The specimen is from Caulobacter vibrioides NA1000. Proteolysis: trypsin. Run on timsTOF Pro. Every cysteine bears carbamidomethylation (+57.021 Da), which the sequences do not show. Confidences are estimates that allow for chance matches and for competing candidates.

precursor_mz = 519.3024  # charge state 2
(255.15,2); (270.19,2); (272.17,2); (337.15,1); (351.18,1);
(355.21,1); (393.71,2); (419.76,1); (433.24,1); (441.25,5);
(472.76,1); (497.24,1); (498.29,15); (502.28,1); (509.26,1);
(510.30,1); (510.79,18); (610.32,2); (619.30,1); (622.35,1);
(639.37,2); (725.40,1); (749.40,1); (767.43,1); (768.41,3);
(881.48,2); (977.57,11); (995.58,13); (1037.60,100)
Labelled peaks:
p: 1037.60
p-NH3^2+: 510.79
y6: 768.41
y5: 639.37
b2: 270.19
b5: 610.32
y2-NH3: 255.15
y2: 272.17
b6-NH3: 749.40
y5-NH3: 622.35
p-H2O^2+: 510.30
Putative peptide: LREPNRPR 0.98
Formula: C43H76N18O12
Theoretical neutral mass: 1036.5890 Da
Error: +1.2 ppm
Explained intensity: 69%
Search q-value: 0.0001
Observed mass: 1036.590 Da